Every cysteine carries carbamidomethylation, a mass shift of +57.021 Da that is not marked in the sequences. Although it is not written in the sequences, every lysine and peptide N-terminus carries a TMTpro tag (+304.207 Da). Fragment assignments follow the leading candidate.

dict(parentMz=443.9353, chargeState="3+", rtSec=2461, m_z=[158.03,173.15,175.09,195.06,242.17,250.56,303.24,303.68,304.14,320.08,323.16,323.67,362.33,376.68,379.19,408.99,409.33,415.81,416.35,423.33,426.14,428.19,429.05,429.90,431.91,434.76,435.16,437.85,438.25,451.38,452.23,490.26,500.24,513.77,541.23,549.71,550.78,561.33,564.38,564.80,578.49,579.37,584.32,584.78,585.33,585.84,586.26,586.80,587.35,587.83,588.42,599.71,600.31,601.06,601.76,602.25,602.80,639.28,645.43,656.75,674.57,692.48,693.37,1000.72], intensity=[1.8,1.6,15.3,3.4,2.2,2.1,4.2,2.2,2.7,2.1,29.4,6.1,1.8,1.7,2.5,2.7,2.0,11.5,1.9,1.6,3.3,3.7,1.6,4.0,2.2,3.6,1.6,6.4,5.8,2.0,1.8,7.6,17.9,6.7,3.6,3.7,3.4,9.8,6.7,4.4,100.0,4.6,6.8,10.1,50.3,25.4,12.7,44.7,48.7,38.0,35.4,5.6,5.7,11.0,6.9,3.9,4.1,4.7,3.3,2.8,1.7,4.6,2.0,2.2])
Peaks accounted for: 175.09 = y1 | 500.24 = y4 | 250.56 = y4++ | 490.26 = b2 | 561.33 = b3 | 415.81 = b5++ | 513.77 = b7++ | 578.49 = b8++
Top hit: GQALRPVER
Confidence: 99%
Modified residues: only the fixed ones | Elemental formula: C51[13C]7H101N17[15N]2O16 | Calculated monoisotopic mass: 1328.7849 Da | Precursor mass error: -0.6 ppm | Intensity explained: 27% | Bonds covered: 5 of 8 | From protein: Uncharacterized protein (KY5_1702, A0A291Q4L7) | Location: 202-210 | Taxon: Streptomyces formicae | Measured neutral mass: 1328.784 Da

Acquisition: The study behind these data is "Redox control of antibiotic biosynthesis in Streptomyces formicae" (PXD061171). The material is from Streptomyces formicae. Sample conditions: material: whole-cell biomass; medium: SFM agar; time: 5 days growth. The proteins underwent trypsin digestion. Acquired on Orbitrap Eclipse with CID. Fragment m/z values are accurate only to about 0.5.